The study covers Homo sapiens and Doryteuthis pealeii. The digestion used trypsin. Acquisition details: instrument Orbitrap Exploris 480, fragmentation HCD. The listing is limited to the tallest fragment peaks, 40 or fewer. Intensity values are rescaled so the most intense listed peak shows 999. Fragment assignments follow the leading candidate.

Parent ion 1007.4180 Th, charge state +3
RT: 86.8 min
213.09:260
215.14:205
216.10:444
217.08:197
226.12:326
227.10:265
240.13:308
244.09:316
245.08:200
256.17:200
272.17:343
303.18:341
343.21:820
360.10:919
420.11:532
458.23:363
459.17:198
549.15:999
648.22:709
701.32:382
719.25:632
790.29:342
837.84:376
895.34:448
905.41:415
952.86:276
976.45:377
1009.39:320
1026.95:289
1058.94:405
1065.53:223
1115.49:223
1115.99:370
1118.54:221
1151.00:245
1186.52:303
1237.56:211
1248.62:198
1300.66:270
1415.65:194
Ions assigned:
| m/z | ion |
|---|---|
| 217.08 | int(DE-CO) |
| 244.09 | int(AGD) |
| 245.08 | int(DE) |
| 256.17 | int(AAL) |
| 272.17 | y(2) |
| 343.21 | y(3) |
| 360.10 | int(DDE) |
| 420.11 | b(3) |
| 458.23 | y(4) |
| 459.17 | int(DDEV) |
| 549.15 | b(4) |
| 648.22 | b(5) |
| 701.32 | y(7) |
| 719.25 | b(6) |
| 790.29 | b(7) |
| 905.41 | y(9) |
| 976.45 | y(10) |
Suggested sequence: [+42.0106]-M[+15.9949]DDEVAALVIDNGS[+79.9663]GMC[+57.0215]KAGFAGDDAPR 90%
Modified residues: acetylation on the N-terminus, oxidation on M1, phosphorylation on S14 and carbamidomethylation on C17 | Calculated monoisotopic mass: 3019.2399 Da | Precursor mass error: -2.6 ppm | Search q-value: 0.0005 | Source protein: Beta actin (A4D0I0) | Precursor neutral mass: 3019.232 Da